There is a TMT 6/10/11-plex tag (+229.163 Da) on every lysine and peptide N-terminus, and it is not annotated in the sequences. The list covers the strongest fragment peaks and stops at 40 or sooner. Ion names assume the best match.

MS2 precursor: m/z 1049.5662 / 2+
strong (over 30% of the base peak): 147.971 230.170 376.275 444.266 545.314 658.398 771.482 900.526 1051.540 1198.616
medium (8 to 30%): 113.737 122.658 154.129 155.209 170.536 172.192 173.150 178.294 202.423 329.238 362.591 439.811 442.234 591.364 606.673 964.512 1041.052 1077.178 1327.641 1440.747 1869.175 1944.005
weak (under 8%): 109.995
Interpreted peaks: 376.28 is y1; 591.36 is y3; 964.51 is y6; 1051.54 is y7; 1198.62 is y8; 1327.64 is y9; 1440.75 is y10; 329.24 is b1; 444.27 is b2; 545.31 is b3; 658.40 is b4; 771.48 is b5; 900.53 is b6; 1041.05 is parent-NH3++; 230.17 is intact tag
Proposed peptide: VDTILEFSQNMNTK
Confidence: very high, 99%
PTMs: only the fixed ones
Calculated mass: 2097.1182 Da
Mass error: -0.2 ppm
Protein match: Exportin-1 (XPO1, A0A8C0NXT9)
Taxon: Canis lupus
Order not fixed by the main ion series: Q9-M11, N12-T13

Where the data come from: In terms of species, the sample is from Canis lupus familiaris. The sample: strain: MDCK-II. The sample was digested using trypsin. Run on Orbitrap Fusion Lumos.